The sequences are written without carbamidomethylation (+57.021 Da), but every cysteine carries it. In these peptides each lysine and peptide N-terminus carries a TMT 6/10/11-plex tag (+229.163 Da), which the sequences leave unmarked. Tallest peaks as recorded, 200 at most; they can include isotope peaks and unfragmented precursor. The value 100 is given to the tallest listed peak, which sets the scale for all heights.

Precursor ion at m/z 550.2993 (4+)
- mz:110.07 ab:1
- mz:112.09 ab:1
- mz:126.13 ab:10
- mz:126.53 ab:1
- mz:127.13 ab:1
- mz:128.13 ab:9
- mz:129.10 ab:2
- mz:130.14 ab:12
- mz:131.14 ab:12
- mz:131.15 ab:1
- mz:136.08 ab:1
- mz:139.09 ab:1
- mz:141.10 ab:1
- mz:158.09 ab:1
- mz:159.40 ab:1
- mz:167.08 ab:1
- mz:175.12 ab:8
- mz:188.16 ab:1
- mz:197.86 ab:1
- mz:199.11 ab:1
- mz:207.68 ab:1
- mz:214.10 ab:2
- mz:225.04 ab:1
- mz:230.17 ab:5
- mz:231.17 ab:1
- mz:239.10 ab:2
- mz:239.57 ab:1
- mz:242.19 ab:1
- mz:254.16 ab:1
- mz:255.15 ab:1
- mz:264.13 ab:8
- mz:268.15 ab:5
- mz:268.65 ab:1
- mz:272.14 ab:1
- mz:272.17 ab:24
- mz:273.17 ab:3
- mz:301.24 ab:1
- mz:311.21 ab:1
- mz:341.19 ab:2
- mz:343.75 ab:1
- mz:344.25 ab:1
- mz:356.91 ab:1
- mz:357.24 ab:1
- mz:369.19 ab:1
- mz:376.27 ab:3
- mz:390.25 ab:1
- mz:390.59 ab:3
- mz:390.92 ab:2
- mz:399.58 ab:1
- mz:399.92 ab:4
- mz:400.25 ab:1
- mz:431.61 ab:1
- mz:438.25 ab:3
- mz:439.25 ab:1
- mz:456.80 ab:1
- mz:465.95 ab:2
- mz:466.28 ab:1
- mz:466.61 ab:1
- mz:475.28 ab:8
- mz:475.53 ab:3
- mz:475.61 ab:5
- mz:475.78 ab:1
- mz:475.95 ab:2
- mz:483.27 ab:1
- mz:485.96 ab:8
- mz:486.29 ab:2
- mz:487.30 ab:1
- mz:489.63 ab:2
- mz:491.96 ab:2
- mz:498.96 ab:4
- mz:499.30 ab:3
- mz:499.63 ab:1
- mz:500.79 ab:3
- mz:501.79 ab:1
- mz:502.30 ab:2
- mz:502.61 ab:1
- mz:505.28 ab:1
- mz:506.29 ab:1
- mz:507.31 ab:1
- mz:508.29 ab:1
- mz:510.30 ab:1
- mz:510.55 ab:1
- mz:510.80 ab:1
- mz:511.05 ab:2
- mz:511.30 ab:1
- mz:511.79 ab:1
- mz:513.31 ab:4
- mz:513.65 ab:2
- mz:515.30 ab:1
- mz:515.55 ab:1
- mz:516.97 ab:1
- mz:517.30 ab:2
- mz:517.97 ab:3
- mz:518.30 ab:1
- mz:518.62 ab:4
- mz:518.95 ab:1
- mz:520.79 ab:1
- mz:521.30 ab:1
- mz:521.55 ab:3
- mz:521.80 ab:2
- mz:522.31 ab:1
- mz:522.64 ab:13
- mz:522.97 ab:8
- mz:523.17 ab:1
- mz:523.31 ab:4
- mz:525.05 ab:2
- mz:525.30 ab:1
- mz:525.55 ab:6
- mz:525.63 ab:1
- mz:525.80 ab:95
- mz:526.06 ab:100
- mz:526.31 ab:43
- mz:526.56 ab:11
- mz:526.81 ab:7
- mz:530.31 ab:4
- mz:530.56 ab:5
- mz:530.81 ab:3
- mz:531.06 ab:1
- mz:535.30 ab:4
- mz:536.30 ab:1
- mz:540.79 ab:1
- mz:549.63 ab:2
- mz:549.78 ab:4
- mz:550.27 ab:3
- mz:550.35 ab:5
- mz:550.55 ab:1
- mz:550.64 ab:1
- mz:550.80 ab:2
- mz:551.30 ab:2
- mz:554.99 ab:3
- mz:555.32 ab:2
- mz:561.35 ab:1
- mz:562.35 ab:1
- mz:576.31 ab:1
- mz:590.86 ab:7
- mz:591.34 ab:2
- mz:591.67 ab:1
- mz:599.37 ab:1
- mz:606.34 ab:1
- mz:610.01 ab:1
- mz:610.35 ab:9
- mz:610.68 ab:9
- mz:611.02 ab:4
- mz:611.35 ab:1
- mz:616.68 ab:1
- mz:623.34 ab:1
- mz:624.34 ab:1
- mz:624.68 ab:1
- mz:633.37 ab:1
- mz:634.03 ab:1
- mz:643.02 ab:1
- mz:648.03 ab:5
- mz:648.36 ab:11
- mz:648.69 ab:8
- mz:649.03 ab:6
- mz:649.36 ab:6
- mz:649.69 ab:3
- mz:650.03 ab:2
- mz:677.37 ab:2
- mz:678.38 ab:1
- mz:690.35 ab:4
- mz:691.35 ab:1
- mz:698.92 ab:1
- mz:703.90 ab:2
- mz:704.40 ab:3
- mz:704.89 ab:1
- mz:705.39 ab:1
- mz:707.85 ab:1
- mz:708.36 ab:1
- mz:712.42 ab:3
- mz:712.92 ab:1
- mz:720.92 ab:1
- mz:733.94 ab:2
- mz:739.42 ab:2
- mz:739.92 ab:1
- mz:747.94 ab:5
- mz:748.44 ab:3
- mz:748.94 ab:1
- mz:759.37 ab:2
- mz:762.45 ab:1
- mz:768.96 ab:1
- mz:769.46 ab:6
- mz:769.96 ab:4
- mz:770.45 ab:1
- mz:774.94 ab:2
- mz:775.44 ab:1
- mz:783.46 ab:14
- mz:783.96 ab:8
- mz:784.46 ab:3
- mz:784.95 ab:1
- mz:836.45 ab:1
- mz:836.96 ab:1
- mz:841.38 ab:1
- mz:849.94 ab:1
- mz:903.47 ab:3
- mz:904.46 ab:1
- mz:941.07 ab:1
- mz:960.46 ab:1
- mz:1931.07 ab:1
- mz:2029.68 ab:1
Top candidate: VKPEREPEAAPPS[Phospho]PR 99%
PTMs: phosphorylation on S13
Precursor mass error: +0.9 ppm
Explained intensity: 65%
Bond coverage: 10 of 14
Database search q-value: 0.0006
Taxon: Mus musculus
Assignments: 175.12: y1; 272.17: y2; 343.75: b2²⁺; 456.80: b4²⁺; 356.91: b5³⁺; 599.37: b6²⁺; 399.92: b6³⁺; 712.42: b8²⁺; 475.28: b8³⁺; 747.94: b9²⁺; 498.96: b9³⁺; 783.46: b10²⁺; 522.64: b10³⁺; 554.99: b11³⁺; 158.09: y1-NH3; 254.16: y2-H2O; 255.15: y2-NH3; 341.19: y3-H3PO4; 438.25: y4-H3PO4; 535.30: y5-H3PO4; 268.15: y5-H3PO4²⁺; 606.34: y6-H3PO4; 677.37: y7-H3PO4; 903.47: y9-H3PO4; 707.85: y13-H3PO4²⁺; 590.86: b6-NH3²⁺; 703.90: b8-NH3²⁺; 739.42: b9-NH3²⁺; 774.94: b10-NH3²⁺; 301.24: a1; 525.80: p-H3PO4⁴⁺; 112.09: imm R-NH3; 230.17: whole tag; 126.13: reporter; 127.13: reporter; 128.13: reporter; 130.14: reporter; 131.14: reporter; 131.15: reporter; 231.17: whole tag iso1; 268.65: y5-H3PO4²⁺ iso1; 273.17: y2 iso1; 400.25: b6³⁺ iso1; 439.25: y4-H3PO4 iso1; 475.61: b8³⁺ iso1; 475.95: b8³⁺ iso2; 499.30: b9³⁺ iso1; 499.63: b9³⁺ iso2; 522.97: b10³⁺ iso1; 523.31: b10³⁺ iso2; 526.06: p-H3PO4⁴⁺ iso1; 526.31: p-H3PO4⁴⁺ iso2; 526.56: p-H3PO4⁴⁺ iso3; 536.30: y5-H3PO4 iso1; 555.32: b11³⁺ iso1; 678.38: y7-H3PO4 iso1; 704.40: b8-NH3²⁺ iso1; 708.36: y13-H3PO4²⁺ iso1; 712.92: b8²⁺ iso1; 739.92: b9-NH3²⁺ iso1; 748.44: b9²⁺ iso1; 748.94: b9²⁺ iso2; 775.44: b10-NH3²⁺ iso1; 783.96: b10²⁺ iso1; 784.46: b10²⁺ iso2

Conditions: Origin (species): Mus musculus. The study maps protein phosphorylation in mouse liver at day 5 after partial hepatectomy, the termination phase of liver regeneration. It compares this with control liver. Samples were TMT-labelled and pooled, fractionated by high-pH reverse-phase chromatography, and phosphopeptides were enriched before LC-MS/MS. Enzyme used for proteolysis: trypsin. Fragmentation was carried out by HCD, with Q Exactive Plus as the instrument.